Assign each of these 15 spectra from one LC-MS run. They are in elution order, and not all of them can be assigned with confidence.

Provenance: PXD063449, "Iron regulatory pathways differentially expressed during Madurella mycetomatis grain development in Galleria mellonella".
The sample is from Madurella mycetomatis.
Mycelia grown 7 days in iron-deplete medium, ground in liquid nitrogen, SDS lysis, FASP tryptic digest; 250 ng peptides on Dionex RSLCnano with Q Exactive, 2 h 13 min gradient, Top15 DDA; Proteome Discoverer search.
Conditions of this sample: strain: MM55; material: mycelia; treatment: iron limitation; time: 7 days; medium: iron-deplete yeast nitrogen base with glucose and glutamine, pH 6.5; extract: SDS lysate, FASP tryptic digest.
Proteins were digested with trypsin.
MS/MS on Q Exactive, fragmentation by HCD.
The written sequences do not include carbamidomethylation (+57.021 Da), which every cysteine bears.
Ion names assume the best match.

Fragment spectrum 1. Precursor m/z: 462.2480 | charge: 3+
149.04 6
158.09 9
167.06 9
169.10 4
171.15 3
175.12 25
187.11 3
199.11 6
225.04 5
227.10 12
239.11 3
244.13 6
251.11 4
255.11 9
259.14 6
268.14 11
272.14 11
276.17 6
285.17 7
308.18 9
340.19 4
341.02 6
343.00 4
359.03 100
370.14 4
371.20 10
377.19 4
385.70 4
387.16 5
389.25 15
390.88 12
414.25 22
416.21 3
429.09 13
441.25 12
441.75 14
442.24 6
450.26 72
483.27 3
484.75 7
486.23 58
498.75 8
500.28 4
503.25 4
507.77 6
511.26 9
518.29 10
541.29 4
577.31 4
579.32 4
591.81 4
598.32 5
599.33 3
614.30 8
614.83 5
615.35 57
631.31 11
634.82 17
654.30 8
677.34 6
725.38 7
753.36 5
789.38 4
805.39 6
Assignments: 175.12 [y1], 276.17 [y2], 389.25 [y3], 518.29 [y4], 615.35 [y5], 308.18 [y5++], 450.26 [y7++], 507.77 [y8++], 390.88 [y9+++], 371.20 [b3], 486.23 [b4], 385.70 [b6++], 498.75 [b8++], 158.09 [y1-NH3], 259.14 [y2-NH3], 500.28 [y4-H2O], 598.32 [y5-NH3], 441.25 [y7-H2O++], 577.31 [y9-NH3++], 634.82 [y10-NH3++], 753.36 [b6-NH3], 377.19 [b6-NH3++], 187.11 [a2], 199.11 [int(PE-CO)], 227.10 [int(PE)], 272.14 [int(DR)], 285.17 [int(QR)], 340.19 [int(PEL)], 387.16 [int(DRD)], 511.26 [int(QRPE)], 441.75 [y7-H2O++ M+1]
Suggested sequence: VDRDQRPELTR
Confidence: near certain
Other candidates: n/a
Elemental formula: C56H97N21O20; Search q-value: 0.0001; Taxon: Madurella mycetomatis

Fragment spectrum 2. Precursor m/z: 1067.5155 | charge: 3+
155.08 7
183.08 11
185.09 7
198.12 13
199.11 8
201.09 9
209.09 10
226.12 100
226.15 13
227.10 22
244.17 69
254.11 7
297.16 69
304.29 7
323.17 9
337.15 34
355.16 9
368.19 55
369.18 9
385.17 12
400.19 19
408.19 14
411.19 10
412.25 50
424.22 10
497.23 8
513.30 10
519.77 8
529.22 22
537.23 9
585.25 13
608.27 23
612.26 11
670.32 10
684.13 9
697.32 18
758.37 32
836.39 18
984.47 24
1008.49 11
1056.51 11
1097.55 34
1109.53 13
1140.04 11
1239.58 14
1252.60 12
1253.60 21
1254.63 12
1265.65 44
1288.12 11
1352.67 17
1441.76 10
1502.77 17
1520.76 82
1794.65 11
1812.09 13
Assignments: 244.17 [y2], 412.25 [y4], 513.30 [y5], 1097.55 [y11], 1265.65 [y13], 1352.67 [y14], 1520.76 [y16], 1252.60 [y25++], 1288.12 [y26++], 201.09 [b2], 697.32 [b7], 226.15 [y2-H2O], 1502.77 [y16-H2O], 183.08 [b2-H2O], 537.23 [b5-H2O], 608.27 [b6-H2O], 297.16 [int(PQA)], 337.15 [int(EPQ-H2O)], 355.16 [int(EPQ)], 368.19 [int(PQAA)], 385.17 [int(PSAE)], 424.22 [int(PASPA)], 529.22 [int(PSSQE)], 585.25 [int(PSAEEA)]
Suggested sequence: EAEPQAAPEPSSQETKPASPAPSAEEATPAPK
Confidence: very likely
Other candidates: n/a
Elemental formula: C136H214N36O53; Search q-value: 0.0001; Taxon: Madurella mycetomatis

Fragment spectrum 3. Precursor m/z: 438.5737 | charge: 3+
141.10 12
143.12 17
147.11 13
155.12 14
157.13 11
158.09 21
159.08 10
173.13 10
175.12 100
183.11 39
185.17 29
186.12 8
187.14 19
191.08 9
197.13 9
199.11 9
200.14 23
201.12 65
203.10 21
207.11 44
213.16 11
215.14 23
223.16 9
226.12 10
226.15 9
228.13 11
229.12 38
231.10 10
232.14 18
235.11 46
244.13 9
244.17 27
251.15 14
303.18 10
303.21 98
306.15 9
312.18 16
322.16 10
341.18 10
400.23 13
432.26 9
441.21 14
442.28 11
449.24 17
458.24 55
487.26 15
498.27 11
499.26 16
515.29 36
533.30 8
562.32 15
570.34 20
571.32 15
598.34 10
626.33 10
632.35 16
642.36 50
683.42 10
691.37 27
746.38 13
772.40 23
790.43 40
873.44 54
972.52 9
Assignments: 175.12 [y1], 303.21 [y2], 515.29 [y4], 772.40 [y6], 873.44 [y7], 972.52 [y8], 229.12 [b2], 158.09 [y1-NH3], 400.23 [y3-H2O], 498.27 [y4-NH3], 626.33 [y5-NH3], 201.12 [a2], 341.18 [int(PDK)]
Suggested sequence: LDLVTEQPDKR
Confidence: near certain
Other candidates: n/a
Elemental formula: C56H96N16O20; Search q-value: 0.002; Taxon: Madurella mycetomatis

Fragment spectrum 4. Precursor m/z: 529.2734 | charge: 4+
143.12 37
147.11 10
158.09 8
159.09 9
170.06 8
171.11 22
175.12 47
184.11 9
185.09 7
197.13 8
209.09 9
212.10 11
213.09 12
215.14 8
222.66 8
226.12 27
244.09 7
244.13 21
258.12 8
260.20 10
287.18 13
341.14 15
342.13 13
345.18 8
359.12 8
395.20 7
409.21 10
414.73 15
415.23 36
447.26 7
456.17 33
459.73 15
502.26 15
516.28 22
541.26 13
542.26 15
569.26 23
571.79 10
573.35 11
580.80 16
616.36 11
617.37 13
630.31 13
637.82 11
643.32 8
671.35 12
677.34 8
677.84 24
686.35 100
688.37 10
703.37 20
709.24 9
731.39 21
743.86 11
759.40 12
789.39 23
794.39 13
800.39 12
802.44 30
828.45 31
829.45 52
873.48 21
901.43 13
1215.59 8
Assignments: 175.12 [y1], 222.66 [y3++], 573.35 [y4], 287.18 [y4++], 688.37 [y5], 409.21 [y6++], 459.73 [y7++], 516.28 [y8++], 580.80 [y9++], 637.82 [y10++], 686.35 [y11++], 743.86 [y12++], 794.39 [y13++], 171.11 [b2], 542.26 [b10++], 158.09 [y1-NH3], 671.35 [y5-NH3], 800.39 [y6-NH3], 901.43 [y7-NH3], 571.79 [y9-H2O++], 677.34 [y11-H2O++], 677.84 [y11-NH3++], 143.12 [a2], 184.11 [int(PN-CO)], 185.09 [int(DP-CO)], 197.13 [int(LT-H2O)], 212.10 [int(PN)], 213.09 [int(DP)], 215.14 [int(LT)], 244.09 [int(NE)], 244.13 [int(DK)], 341.14 [int(PNE)], 345.18 [int(DKT)], 456.17 [int(DPNE)]
Suggested sequence: LGIDKTDPNELTEDEIRR
Confidence: near certain
Other candidates: n/a
Elemental formula: C88H148N26O34; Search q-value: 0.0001; Taxon: Madurella mycetomatis
Likely co-fragmented peptide: AGVPDENILK/2 at m/z 528.29, with 147.11 [y1], 260.20 [y2], 569.26 [b6], 616.36 [y5], 731.39 [y6], 828.45 [y7]

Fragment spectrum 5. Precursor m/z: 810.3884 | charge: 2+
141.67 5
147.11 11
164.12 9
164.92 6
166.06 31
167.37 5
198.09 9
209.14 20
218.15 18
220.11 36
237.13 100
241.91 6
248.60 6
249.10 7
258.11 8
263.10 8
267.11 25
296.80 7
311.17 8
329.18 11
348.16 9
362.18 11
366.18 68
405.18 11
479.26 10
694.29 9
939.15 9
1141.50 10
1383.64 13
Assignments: 147.11 [y1], 218.15 [y2], 1383.64 [y11], 237.13 [b2], 366.18 [b3], 479.26 [b4], 329.18 [y3-H2O], 348.16 [b3-H2O], 209.14 [a2], 249.10 [int(HE-H2O)], 258.11 [int(QE)], 263.10 [int(FD)], 267.11 [int(HE)], 405.18 [int(EQF)]
Suggested sequence: VHEIFDQEQFEAK
Confidence: very likely
Other candidates: n/a
Elemental formula: C73H106N18O24; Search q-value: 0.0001; Taxon: Madurella mycetomatis

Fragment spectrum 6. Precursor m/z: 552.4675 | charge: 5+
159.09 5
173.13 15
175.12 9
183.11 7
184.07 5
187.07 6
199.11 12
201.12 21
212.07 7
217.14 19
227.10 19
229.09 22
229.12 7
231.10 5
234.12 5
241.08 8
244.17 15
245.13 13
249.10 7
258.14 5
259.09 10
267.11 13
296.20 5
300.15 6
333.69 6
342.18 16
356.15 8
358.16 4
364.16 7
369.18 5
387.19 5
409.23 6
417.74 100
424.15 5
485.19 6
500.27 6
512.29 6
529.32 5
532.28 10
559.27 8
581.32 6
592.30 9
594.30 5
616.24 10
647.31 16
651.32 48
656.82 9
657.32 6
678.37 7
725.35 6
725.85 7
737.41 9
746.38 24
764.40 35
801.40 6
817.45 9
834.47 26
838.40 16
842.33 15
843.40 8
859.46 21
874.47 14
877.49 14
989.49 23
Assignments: 175.12 [y1], 529.32 [y4], 333.69 [y5++], 834.47 [y7], 417.74 [y7++], 592.30 [y10++], 656.82 [y11++], 725.35 [y12++], 838.40 [y14++], 559.27 [y14+++], 201.12 [b2], 500.27 [b5], 512.29 [y4-NH3], 817.45 [y7-NH3], 409.23 [y7-NH3++], 183.11 [b2-H2O], 296.20 [b3-H2O], 173.13 [a2], 258.14 [int(SLG)], 300.15 [int(LGE)], 356.15 [int(EPE)], 358.16 [int(EEV)], 364.16 [int(PEH)], 387.19 [int(SLGE)], 485.19 [int(EPEE)]
Suggested sequence: LSLGEPEEEVPEHEFSDPAHTRPR
Confidence: very likely
Other candidates: n/a
Elemental formula: C119H180N34O42; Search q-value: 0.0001; Taxon: Madurella mycetomatis

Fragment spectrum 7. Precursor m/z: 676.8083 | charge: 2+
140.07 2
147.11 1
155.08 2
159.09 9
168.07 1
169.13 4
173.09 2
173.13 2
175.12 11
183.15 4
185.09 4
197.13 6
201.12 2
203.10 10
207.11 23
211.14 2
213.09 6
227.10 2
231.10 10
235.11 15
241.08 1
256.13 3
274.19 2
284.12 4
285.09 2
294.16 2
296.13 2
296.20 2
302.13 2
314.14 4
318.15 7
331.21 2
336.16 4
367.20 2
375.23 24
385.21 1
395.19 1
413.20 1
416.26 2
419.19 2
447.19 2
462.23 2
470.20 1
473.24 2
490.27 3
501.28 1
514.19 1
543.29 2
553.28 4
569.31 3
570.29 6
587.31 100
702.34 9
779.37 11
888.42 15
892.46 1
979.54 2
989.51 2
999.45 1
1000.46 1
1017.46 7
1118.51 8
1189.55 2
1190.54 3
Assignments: 175.12 [y1], 274.19 [y2], 375.23 [y3], 490.27 [y4], 587.31 [y5], 294.16 [y5++], 702.34 [y6], 888.42 [y7], 1017.46 [y8], 1118.51 [y9], 1189.55 [y10], 235.11 [b2], 336.16 [b3], 473.24 [y4-NH3], 569.31 [y5-H2O], 570.29 [y5-NH3], 999.45 [y8-H2O], 318.15 [b3-H2O], 447.19 [b4-H2O], 207.11 [a2], 155.08 [int(AT-H2O)], 173.09 [int(AT)], 173.13 [int(TV-CO)], 185.09 [int(DP-CO)], 201.12 [int(TV)], 203.10 [int(TE-CO)], 213.09 [int(DP)], 231.10 [int(TE)], 284.12 [int(ATE-H2O)], 296.13 [int(PDT-H2O)], 302.13 [int(ATE)], 314.14 [int(PDT)], 514.19 [int(WDPD)], 159.09 [immonium W], 1000.46 [y8-H2O M+1], 1190.54 [y10 M+1]
Suggested sequence: YATEWDPDTVR
Confidence: near certain
Other candidates: n/a
Elemental formula: C60H85N15O21; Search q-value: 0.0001; Taxon: Madurella mycetomatis

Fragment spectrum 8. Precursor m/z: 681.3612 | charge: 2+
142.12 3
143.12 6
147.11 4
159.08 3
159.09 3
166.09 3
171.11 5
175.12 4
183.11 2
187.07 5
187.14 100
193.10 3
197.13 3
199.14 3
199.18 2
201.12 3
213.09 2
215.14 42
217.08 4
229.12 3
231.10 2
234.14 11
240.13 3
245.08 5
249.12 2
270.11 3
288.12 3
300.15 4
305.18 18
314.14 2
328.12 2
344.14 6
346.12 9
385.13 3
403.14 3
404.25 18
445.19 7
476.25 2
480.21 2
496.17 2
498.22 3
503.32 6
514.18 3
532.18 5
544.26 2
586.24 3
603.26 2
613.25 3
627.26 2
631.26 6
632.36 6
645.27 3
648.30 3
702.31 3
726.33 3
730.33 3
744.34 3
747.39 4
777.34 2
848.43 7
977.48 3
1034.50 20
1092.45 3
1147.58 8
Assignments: 147.11 [y1], 234.14 [y2], 305.18 [y3], 404.25 [y4], 503.32 [y5], 632.36 [y6], 747.39 [y7], 848.43 [y8], 977.48 [y9], 1034.50 [y10], 1147.58 [y11], 215.14 [b2], 197.13 [b2-H2O], 187.14 [a2], 143.12 [int(LG-CO)], 159.08 [int(AS)], 171.11 [int(LG)], 187.07 [int(GE)], 199.14 [int(VV)], 201.12 [int(EV-CO)], 213.09 [int(ET-H2O)], 217.08 [int(TD)], 229.12 [int(EV)], 231.10 [int(ET)], 245.08 [int(DE)], 270.11 [int(GET-H2O)], 288.12 [int(GET)], 328.12 [int(ETD-H2O)], 344.14 [int(DEV)], 346.12 [int(ETD)], 403.14 [int(GETD)], 445.19 [int(TDEV)]
Suggested sequence: TLLGETDEVVASK
Confidence: near certain
Other candidates: n/a
Elemental formula: C58H100N14O23; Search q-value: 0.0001; Taxon: Madurella mycetomatis
Likely co-fragmented peptide: ELGYVEKEWEEGDETAR/3 at m/z 680.64, with 175.12 [y1], 300.15 [b3], 476.25 [y4], 648.30 [y6], 777.34 [y7]

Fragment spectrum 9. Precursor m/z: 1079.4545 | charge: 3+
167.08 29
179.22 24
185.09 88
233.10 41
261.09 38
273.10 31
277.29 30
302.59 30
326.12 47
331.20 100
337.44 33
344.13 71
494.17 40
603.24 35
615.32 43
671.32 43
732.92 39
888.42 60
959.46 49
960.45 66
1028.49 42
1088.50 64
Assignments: 331.20 [y3], 615.32 [y5], 888.42 [y8], 959.46 [y9], 1088.50 [y10], 261.09 [b2], 344.13 [b3-H2O], 233.10 [a2], 167.08 [int(PS-H2O)], 185.09 [int(PS)]
Suggested sequence: EMTAEDGAEGANGQETGNGSLEEAASDFHPSK
Confidence: toss-up
Other candidates: n/a

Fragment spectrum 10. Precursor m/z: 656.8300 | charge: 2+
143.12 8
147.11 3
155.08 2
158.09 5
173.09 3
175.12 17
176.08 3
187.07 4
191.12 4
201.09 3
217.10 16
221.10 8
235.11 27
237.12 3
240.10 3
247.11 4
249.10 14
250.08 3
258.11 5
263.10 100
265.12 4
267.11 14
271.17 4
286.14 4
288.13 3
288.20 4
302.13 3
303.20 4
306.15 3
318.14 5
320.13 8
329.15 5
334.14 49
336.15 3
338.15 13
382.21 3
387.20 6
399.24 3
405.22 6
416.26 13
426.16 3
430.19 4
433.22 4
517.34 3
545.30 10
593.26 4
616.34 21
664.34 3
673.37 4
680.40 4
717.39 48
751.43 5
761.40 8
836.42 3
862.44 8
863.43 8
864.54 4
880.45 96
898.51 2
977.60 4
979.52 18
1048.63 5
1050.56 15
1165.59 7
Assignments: 175.12 [y1], 288.20 [y2], 416.26 [y3], 545.30 [y4], 616.34 [y5], 717.39 [y6], 880.45 [y7], 979.52 [y8], 1050.56 [y9], 1165.59 [y10], 263.10 [b2], 334.14 [b3], 158.09 [y1-NH3], 271.17 [y2-NH3], 399.24 [y3-NH3], 862.44 [y7-H2O], 235.11 [a2], 306.15 [a3], 155.08 [int(TA-H2O)], 173.09 [int(TA)], 187.07 [int(DA)], 201.09 [int(AE)], 237.12 [int(YT-CO)], 240.10 [int(EQ-H2O)], 247.11 [int(YT-H2O)], 258.11 [int(EQ)], 265.12 [int(YT)], 286.14 [int(DAV)], 302.13 [int(TAE)], 329.15 [int(AEQ)], 430.19 [int(TAEQ)]
Suggested sequence: FDAVYTAEQIR
Confidence: near certain
Other candidates: n/a
Elemental formula: C59H89N15O19; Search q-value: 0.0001; Taxon: Madurella mycetomatis

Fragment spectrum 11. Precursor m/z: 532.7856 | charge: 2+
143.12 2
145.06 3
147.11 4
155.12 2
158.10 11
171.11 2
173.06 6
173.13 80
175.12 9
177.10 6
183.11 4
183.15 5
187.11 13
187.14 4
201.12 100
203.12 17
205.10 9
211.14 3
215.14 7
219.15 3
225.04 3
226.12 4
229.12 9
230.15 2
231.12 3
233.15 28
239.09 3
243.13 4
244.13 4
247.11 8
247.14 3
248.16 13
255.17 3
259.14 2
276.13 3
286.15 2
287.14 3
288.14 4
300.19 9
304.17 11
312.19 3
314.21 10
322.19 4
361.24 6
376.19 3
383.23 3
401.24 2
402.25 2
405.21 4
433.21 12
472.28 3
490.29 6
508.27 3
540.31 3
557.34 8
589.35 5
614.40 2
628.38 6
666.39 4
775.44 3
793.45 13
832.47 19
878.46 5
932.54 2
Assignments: 147.11 [y1], 248.16 [y2], 361.24 [y3], 490.29 [y4], 589.35 [y5], 793.45 [y7], 173.06 [b2], 230.15 [y2-H2O], 472.28 [y4-H2O], 145.06 [a2], 244.13 [a3]
Suggested sequence: DGVGFVEITK
Confidence: very likely
Other candidates: n/a
Elemental formula: C48H77N11O16; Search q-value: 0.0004; Taxon: Madurella mycetomatis

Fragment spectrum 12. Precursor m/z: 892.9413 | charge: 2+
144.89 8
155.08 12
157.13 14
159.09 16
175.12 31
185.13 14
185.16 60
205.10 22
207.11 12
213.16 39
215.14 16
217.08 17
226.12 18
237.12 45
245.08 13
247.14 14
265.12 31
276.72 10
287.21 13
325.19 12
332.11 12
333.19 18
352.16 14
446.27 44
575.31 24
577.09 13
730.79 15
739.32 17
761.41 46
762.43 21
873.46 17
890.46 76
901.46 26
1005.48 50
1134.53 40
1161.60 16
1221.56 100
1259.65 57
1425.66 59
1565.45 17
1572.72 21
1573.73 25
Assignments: 175.12 [y1], 333.19 [y3], 446.27 [y4], 575.31 [y5], 761.41 [y7], 890.46 [y8], 1005.48 [y9], 1134.53 [y10], 1221.56 [y11], 1425.66 [y13], 1572.72 [y14], 213.16 [b2], 185.16 [a2], 157.13 [int(LA-CO)], 185.13 [int(LA)], 205.10 [int(FG)], 217.08 [int(SE)], 245.08 [int(ED)], 247.14 [int(VF)], 332.11 [int(SED)], 352.16 [int(FGF)]
Suggested sequence: IVFGFSEDESVELASR
Confidence: near certain
Other candidates: n/a
Elemental formula: C79H121N19O28; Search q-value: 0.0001; Taxon: Madurella mycetomatis

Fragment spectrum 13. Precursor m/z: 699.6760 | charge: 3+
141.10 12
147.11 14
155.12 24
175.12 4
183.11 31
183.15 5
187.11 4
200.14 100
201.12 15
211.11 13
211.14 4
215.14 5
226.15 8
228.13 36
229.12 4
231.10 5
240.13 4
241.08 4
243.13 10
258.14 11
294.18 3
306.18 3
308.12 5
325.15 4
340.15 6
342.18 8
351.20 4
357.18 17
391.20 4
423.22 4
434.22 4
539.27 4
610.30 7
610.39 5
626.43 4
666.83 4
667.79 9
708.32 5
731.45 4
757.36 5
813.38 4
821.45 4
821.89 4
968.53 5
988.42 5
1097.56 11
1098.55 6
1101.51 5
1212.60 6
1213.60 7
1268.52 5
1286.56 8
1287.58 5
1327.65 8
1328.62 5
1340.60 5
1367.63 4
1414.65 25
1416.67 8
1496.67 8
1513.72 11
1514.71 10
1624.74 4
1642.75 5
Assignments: 147.11 [y1], 423.22 [y3], 821.45 [y6], 968.53 [y7], 1097.56 [y8], 1212.60 [y9], 1414.65 [y11], 1513.72 [y12], 757.36 [y12++], 1642.75 [y13], 821.89 [y13++], 228.13 [b2], 342.18 [b3], 258.14 [y2-H2O], 1624.74 [y13-H2O], 211.11 [b2-NH3], 325.15 [b3-NH3], 708.32 [b12-NH3++], 200.14 [a2], 187.11 [int(VS)], 201.12 [int(EV-CO)], 215.14 [int(LE-CO)], 229.12 [int(EV)], 243.13 [int(LE)], 357.18 [int(NLE)], 1213.60 [y9 M+1]
Suggested sequence: NINLEVSDDEFRELFEK
Confidence: near certain
Other candidates: n/a
Elemental formula: C92H141N23O33; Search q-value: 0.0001; Taxon: Madurella mycetomatis

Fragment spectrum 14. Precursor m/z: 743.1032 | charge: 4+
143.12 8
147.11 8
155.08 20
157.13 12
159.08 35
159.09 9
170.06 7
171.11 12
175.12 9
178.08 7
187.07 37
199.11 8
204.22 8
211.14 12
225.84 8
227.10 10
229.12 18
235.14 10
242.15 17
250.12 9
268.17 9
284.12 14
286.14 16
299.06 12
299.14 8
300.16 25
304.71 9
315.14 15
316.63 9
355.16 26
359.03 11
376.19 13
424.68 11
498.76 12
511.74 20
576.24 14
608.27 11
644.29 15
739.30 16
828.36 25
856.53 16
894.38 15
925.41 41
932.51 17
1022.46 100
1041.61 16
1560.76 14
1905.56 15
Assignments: 147.11 [y1], 828.36 [y6], 925.41 [y7], 1022.46 [y8], 511.74 [y8++], 187.07 [b2], 644.29 [b7], 159.08 [a2], 242.15 [int(AVA)], 284.12 [int(GPE)], 286.14 [int(DAV)], 300.16 [int(GEL)], 355.16 [int(PEQ)], 376.19 [int(FID)], 576.24 [int(PPHED)], 739.30 [int(PPHEDY)]
Suggested sequence: DAGTGELYLGPEQFIDAVAPPHEDYHK
Confidence: toss-up
Other candidates: n/a

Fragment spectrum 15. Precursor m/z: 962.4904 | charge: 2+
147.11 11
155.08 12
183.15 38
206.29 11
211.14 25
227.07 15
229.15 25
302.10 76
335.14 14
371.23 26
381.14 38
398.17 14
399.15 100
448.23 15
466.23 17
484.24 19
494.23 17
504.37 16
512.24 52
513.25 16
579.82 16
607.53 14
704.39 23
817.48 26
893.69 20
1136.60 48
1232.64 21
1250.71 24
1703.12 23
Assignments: 147.11 [y1], 704.39 [y6], 817.48 [y7], 1136.60 [y10], 302.10 [b3], 399.15 [b4], 512.24 [b5], 371.23 [y3-NH3], 1232.64 [y11-NH3], 227.07 [b2-H2O], 381.14 [b4-H2O], 494.23 [b5-H2O], 484.24 [a5], 155.08 [int(GP)], 183.15 [int(PL-CO)], 211.14 [int(PL)]
Suggested sequence: (+42.01)-SDGPLYLGFDLSTQQLK
Confidence: very likely
Other candidates: n/a
Elemental formula: C87H134N20O29; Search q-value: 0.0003; Taxon: Madurella mycetomatis